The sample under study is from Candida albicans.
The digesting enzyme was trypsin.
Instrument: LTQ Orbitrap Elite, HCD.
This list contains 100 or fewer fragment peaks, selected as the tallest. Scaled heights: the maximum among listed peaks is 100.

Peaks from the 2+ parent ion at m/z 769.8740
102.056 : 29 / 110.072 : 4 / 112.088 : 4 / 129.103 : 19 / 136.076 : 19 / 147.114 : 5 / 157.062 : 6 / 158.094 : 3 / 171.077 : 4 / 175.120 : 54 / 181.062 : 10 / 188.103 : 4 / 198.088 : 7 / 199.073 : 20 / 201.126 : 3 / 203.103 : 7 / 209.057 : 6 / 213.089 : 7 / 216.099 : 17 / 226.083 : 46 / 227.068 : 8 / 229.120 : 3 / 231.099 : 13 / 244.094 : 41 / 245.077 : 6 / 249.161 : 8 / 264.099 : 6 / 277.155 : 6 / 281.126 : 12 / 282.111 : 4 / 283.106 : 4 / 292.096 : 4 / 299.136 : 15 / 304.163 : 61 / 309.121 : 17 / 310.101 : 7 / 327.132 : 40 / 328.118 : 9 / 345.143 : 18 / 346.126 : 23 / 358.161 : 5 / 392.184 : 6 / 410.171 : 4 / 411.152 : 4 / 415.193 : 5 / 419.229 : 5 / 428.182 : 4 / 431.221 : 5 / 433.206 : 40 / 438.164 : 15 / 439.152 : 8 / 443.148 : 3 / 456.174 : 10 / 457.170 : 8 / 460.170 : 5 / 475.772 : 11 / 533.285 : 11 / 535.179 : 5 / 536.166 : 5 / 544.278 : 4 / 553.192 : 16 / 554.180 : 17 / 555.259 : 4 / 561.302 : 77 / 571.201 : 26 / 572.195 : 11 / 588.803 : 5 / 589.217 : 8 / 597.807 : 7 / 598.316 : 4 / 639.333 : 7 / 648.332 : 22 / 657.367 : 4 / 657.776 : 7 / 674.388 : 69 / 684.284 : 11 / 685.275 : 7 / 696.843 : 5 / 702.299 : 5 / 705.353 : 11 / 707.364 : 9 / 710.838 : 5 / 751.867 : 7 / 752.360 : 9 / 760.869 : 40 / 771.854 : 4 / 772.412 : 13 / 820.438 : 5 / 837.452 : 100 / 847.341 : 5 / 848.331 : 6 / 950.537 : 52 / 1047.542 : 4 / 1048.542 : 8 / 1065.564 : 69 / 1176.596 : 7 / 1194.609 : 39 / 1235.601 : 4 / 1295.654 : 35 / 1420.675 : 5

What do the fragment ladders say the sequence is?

In neutral form, the 2+ precursor at m/z 769.8740 has a mass of 1537.733 Da.

Start at 19.018 (water plus a proton) and follow the y series from the C-terminus:
y1 175.120: +156.102 = R
y2 304.163: +129.043 = E
y3 433.206: +129.043 = E
y4 561.302: +128.096 = K
y5 674.388: +113.086 = L/I
y6 837.452: +163.064 = Y
y7 950.537: +113.085 = L/I
y8 1065.564: +115.027 = D
y9 1194.609: +129.045 = E
y10 1295.654: +101.045 = T
Remainder from the last y ion to MH+: 243.09 = a gap that fits D + Q, or E + N, or G + W (order open)

b series, N-terminal end first, starting from the mass of a proton (1.007):
b2 244.094: +243.087 = a gap that fits D + Q, or E + N, or G + W (order open)
b3 345.143: +101.049 = T
b5 589.217: +244.074 = a gap that fits D + E, or M(+15.99) + P (order open)
b6 702.299: +113.082 = L/I

These steps get as far as (243.087 Da)TEDLYLKEER, leaving the gaps open. Mass does not tell L from I, so L stands for either.

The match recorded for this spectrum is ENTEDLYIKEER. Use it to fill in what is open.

EN accounts for the 243.087 gap (calc. 243.086).
The whole peptide comes to 1537.726 Da, against 1537.733 measured.

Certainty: 99%
Ion assignments:
837.45,y6
561.30,y4
1065.56,y8
674.39,y5
304.16,y2
175.12,y1
950.54,y7
226.08,b2-18
244.09,b2
760.87,parent-18^2
327.13,b3-18
433.21,y3
1194.61,y9
1295.65,y10
102.06,a1
571.20,b5-18
346.13,internal-TED
648.33,y10^2
136.08,immonium Y
345.14,b3
216.10,a2
231.10,internal-TE
705.35,y11^2
475.77,y7^2
684.28,b6-18
533.29,y8^2
456.17,b4-18
328.12,b3-17
589.22,b5
227.07,b2-17
249.16,internal-LY-28
1048.54,y8-17
685.28,b6-17
1176.60,y9-18
203.10,internal-TE-28
213.09,internal-TE-18
597.81,y9^2
639.33,y10-18^2
848.33,b7-17
277.16,internal-LY
392.18,internal-DLY
245.08,internal-ED
419.23,y6^2
702.30,b6
696.84,y11-17^2
415.19,y3-18
588.80,y9-18^2
460.17,internal-NTED
358.16,internal-EDL
544.28,y4-17
112.09,immonium R-17
657.37,y5-17
201.13,internal-DL-28
229.12,internal-DL
158.09,y1-17